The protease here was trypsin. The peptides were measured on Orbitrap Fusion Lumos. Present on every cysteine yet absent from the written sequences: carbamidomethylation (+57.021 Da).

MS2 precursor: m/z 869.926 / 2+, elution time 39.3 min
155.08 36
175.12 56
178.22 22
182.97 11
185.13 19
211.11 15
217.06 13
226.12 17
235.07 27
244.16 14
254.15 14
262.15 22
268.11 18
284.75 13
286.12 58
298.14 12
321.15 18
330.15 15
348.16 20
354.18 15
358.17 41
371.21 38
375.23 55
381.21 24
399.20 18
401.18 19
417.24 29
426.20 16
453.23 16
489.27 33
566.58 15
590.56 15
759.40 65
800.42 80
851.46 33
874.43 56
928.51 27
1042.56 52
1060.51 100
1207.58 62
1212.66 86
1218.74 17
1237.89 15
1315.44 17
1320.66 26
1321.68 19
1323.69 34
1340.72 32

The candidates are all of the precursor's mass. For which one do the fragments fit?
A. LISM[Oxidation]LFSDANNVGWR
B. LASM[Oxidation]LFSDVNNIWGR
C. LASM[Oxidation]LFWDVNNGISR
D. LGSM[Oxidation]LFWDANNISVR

Result: C, LASM[Oxidation]LFWDVNNGISR.

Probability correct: 0.99
Matched peaks:
* 175.12 = y1
* 185.13 = b2
* 244.16 = a3
* 254.15 = b3-H2O
* 262.15 = y2
* 330.15 = SM[Oxidation]L-H2O internal
* 348.16 = SM[Oxidation]L internal
* 375.23 = y3
* 401.18 = b4-H2O
* 759.40 = y7
* 874.43 = y8
* 1060.51 = y9
* 1207.58 = y10
* 1320.66 = y11